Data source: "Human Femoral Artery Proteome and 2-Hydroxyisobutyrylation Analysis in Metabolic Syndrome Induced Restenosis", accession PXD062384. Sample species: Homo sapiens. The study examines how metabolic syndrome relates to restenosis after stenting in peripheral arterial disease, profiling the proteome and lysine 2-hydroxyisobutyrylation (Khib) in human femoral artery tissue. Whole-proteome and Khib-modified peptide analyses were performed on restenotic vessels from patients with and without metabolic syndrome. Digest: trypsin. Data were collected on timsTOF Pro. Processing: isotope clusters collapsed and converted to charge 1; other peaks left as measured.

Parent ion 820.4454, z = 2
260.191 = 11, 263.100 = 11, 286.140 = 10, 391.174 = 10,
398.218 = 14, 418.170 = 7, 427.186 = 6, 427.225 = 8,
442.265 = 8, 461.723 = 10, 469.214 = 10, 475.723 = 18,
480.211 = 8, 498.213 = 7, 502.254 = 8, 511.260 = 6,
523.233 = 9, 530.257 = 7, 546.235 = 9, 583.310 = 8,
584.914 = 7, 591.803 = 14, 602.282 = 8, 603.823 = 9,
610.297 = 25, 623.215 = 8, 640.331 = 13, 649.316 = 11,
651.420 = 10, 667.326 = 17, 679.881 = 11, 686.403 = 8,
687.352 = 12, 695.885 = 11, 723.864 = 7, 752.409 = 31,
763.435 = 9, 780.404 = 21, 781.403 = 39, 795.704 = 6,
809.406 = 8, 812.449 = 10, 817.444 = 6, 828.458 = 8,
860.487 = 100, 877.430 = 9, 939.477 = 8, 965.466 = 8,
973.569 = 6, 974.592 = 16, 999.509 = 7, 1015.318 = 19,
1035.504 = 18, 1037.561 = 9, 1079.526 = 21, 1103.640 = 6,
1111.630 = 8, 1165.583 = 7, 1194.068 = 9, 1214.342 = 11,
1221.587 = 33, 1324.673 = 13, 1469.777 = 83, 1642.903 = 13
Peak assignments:
internal-FHI	398.22
b5	530.26
internal-PDFHI	610.30
b6	667.33
a7	752.41
y6	763.44
b7	780.40
y7	860.49
y8	973.57
y12	1469.78
Potential peptides:
1) GLPDFHIPENLFLK (0.85)
PTMs: none
Chemical formula: C79H118N18O20
Calculated mass: 1638.8770 Da
Mass error: -0.4 ppm
Intensity explained: 35%
Bond coverage: 5 of 13
From protein: Apolipoprotein B-100 (APOB, P04114)
Organism: Homo sapiens